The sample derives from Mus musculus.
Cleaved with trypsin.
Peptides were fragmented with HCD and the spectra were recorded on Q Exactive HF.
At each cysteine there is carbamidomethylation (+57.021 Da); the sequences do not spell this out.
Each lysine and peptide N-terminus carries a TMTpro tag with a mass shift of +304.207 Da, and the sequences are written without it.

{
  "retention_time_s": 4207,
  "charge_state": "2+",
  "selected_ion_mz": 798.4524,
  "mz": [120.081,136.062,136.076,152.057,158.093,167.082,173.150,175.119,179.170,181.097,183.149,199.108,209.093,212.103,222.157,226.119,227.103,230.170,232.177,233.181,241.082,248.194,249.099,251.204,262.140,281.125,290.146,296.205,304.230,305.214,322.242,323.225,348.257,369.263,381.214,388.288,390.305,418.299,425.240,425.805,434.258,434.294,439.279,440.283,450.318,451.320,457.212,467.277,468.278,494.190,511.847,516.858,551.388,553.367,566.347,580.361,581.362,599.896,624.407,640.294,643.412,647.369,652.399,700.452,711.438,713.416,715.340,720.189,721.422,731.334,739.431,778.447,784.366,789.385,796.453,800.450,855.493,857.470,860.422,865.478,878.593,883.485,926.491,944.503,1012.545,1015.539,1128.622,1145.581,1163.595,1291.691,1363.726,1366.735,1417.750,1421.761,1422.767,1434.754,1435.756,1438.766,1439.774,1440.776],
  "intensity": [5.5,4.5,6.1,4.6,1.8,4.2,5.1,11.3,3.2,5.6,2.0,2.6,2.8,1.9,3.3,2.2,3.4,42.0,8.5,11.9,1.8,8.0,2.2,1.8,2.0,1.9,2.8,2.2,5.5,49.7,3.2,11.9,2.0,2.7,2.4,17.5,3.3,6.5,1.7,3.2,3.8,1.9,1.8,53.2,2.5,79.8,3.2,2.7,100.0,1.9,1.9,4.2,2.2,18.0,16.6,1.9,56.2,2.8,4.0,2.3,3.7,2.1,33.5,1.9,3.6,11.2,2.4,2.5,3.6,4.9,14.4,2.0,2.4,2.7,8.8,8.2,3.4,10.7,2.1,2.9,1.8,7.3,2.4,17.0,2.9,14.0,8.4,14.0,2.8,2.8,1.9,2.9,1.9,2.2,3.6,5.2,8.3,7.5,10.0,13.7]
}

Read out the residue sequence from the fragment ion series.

The neutral mass is 1594.890 Da for the 2+ precursor at m/z 798.4524.

y ions read from the C-terminal end; the starting point is water plus a proton (19.018):
y1 451.320: +432.302 = K(+304.21)
y2 566.347: +115.027 = D
y3 713.416: +147.069 = F
y4 800.450: +87.034 = S
y5 857.470: +57.020 = G
y6 944.503: +87.033 = S
y7 1015.539: +71.036 = A
y8 1128.622: +113.083 = L/I
From: last y ion; to: whole peptide (MH+); difference: 467.28 = Y with the terminal +304.21

For the b series, read from the N-terminus and start from a proton (1.007):
b1 468.278: +467.271 = Y with the terminal +304.21
b2 581.362: +113.084 = L/I
b3 652.399: +71.037 = A
b4 739.431: +87.032 = S
b5 796.453: +57.022 = G
b6 883.485: +87.032 = S
b8 1145.581: +262.096 = a gap that may be D + F, or M + M (this step gives no order)
The whole peptide (MH+ - H2O) lies 432.31 above the last b ion, matching K(+304.21)

For the matched peptide, YLASGSFDK, the calculated mass is 1594.885 Da. The mass differences alone cannot distinguish L from I.

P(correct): 0.99
Annotated peaks: {"immonium F": 120.081, "immonium Y": 136.076, "whole tag": 305.214, "y1-NH3": 434.294, "a1": 440.283, "y1": 451.320, "b1": 468.278, "a2": 553.367, "y2": 566.347, "b2": 581.362, "a3": 624.407, "b3": 652.399, "a4": 711.438, "y3": 713.416, "b4-H2O": 721.422, "b4": 739.431, "b5-H2O": 778.447, "b5": 796.453, "y4": 800.450, "a6": 855.493, "y5": 857.470, "b6-H2O": 865.478, "b6": 883.485, "y6-H2O": 926.491, "y6": 944.503, "b7-H2O": 1012.545, "y7": 1015.539, "y8": 1128.622, "b8": 1145.581}